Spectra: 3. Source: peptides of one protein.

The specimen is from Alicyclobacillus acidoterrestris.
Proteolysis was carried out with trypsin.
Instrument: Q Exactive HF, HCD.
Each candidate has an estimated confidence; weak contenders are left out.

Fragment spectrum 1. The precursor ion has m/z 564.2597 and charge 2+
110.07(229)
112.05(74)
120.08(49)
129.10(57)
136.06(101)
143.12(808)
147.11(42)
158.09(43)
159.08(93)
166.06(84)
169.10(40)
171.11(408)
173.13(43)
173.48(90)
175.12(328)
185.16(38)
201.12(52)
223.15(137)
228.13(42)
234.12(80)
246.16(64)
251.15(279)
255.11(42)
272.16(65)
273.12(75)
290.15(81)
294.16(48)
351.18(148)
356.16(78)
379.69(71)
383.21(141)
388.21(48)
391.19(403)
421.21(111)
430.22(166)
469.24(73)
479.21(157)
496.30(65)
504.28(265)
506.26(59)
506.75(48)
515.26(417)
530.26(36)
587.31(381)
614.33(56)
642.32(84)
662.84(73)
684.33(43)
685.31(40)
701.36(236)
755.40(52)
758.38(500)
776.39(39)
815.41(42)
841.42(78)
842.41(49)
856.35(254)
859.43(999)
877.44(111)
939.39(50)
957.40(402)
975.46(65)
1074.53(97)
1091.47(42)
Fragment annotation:
175.12,y1+ +R
290.15,y2+ +D
391.19,y3+ +T
504.28,y4+ +I
856.35,y7+ +GNT(+79.97)
957.40,y8+ +T
479.21,y8++
171.11,b2+ +AV
272.16,b3+ +T
158.09,y1-NH3+
273.12,y2-NH3+
587.31,y5-H3PO4+
294.16,y5-H3PO4++
701.36,y6-H3PO4+
351.18,y6-H3PO4++
758.38,y7-H3PO4+
379.69,y7-H3PO4++
859.43,y8-H3PO4+
939.39,y8-H2O+
430.22,y8-H3PO4++
143.12,a2+
159.08,TG internal
173.13,VT-CO internal
201.12,VT internal
Candidate: AVTGNT(+79.97)ITDR
ID confidence: firm

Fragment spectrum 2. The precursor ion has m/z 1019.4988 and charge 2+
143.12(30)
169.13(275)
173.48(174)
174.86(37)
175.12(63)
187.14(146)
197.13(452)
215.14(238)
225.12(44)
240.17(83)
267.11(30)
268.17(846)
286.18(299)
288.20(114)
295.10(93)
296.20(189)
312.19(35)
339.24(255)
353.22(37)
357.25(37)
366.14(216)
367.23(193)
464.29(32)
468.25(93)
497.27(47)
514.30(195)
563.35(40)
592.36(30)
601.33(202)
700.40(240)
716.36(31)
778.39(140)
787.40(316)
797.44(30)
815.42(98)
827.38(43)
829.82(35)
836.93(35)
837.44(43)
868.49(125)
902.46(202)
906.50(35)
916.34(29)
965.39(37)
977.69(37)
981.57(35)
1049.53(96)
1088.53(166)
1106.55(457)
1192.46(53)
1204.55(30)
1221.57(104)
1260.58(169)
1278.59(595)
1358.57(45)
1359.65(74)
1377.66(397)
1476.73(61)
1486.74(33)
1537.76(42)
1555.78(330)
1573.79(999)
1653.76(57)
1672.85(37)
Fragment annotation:
175.12,y1+ +R
288.20,y2+ +I
514.30,y4+ +PE
601.33,y5+ +S
700.40,y6+ +V
815.42,y7+ +D
902.46,y8+ +S
1049.53,y9+ +F
1106.55,y10+ +G
1221.57,y11+ +D
1278.59,y12+ +G
1377.66,y13+ +V
1476.73,y14+ +V
1573.79,y15+ +P
787.40,y15++
1672.85,y16+ +V
836.93,y16++
295.10,b2+ +T(+79.97)I
366.14,b3+ +A
497.27,y4-NH3+
1088.53,y10-H2O+
1204.55,y11-NH3+
1260.58,y12-H2O+
1359.65,y13-H2O+
1555.78,y15-H2O+
778.39,y15-H2O++
197.13,b2-H3PO4+
268.17,b3-H3PO4+
367.23,b4-H3PO4+
464.29,b5-H3PO4+
563.35,b6-H3PO4+
267.11,a2+
296.20,VPV internal
353.22,PVVG internal
468.25,PVVGD internal
837.44,y16++ 13C
Candidate: T(+79.97)IAVPVVGDGFSDVSPEIR
ID confidence: firm

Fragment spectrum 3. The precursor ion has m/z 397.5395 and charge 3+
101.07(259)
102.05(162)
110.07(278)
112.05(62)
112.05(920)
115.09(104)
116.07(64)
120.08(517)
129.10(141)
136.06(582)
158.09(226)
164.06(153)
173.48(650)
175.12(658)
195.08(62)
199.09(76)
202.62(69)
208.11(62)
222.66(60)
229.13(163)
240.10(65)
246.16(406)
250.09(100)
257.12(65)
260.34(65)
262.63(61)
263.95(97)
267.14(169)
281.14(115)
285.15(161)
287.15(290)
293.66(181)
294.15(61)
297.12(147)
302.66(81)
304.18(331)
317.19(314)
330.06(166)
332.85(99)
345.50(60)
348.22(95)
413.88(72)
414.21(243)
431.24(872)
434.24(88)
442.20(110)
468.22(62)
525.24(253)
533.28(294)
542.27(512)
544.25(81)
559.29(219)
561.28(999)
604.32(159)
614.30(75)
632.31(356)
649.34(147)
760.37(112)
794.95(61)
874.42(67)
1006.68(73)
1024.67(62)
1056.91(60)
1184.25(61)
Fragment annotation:
175.12,y1+ +R
246.16,y2+ +A
317.19,y3+ +A
431.24,y4+ +N
559.29,y5+ +Q
304.18,b2+ +FR
561.28,b4+ +QE
281.14,b4++
632.31,b5+ +A
760.37,b6+ +Q
874.42,b7+ +N
158.09,y1-NH3+
229.13,y2-NH3+
414.21,y4-NH3+
542.27,y5-NH3+
287.15,b2-NH3+
208.11,b3-NH3++
544.25,b4-NH3+
614.30,b5-H2O+
533.28,a4+
604.32,a5+
257.12,NAA internal
101.07,imm. Q
102.05,imm. E
120.08,imm. F
Candidate: FRQEAQNAAR
ID confidence: firm

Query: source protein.
Serine/threonine-protein kinase PrkC (pknB, T0DQ25).

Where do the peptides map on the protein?
FRQEAQNAAR (55-64), AVTGNTITDR (157-166), TIAVPVVGDGFSDVSPEIR (290-308).

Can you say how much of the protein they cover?
6% of the sequence (39 out of 675 residues).